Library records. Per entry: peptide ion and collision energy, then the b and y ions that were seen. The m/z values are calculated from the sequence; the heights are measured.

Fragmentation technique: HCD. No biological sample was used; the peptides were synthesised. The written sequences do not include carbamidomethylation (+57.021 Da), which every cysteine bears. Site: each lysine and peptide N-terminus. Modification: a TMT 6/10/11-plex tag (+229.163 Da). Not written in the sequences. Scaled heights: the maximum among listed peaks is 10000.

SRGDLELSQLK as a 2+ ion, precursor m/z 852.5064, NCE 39
317.202=1300 b1
376.276=10000 y1
444.243=700 b6(2+)
473.303=2500 b2
489.360=3999 y2
500.785=600 b7(2+)
530.325=700 b3
608.330=1000 b9(2+)
617.418=1500 y3
645.352=8501 b4
704.450=2700 y4
758.436=800 b5
817.534=2000 y5
887.478=3301 b6
1059.661=2400 y7
1087.594=700 b8
1215.653=1400 b9
1231.710=800 y9
1328.737=800 b10

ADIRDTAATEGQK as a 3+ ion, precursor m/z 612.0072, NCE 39
301.207=900 b1
343.213=600 b4(2+)
376.276=2500 y1
400.727=2100 b5(2+)
416.234=10000 b2
451.251=400 b6(2+)
486.769=400 b7(2+)
504.334=700 y2
522.288=600 b8(2+)
529.318=600 b3
561.356=3301 y3
572.812=400 b9(2+)
637.333=900 b10(2+)
653.352=200 y10(2+)
665.844=300 b11(2+)
690.398=1100 y4
709.894=6299 y11(2+)
729.873=400 b12(2+)
767.407=200 y12(2+)
791.446=900 y5
800.446=200 b5
862.483=500 y6
933.520=200 y7
1034.568=300 y8
1149.595=200 y9

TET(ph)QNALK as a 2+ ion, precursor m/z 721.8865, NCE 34
331.218=3000 b1
376.276=10000 y1
460.260=4600 b2
489.360=1600 y2
560.397=2100 y3
674.440=3000 y4
802.498=5498 y5
1067.497=1000 b7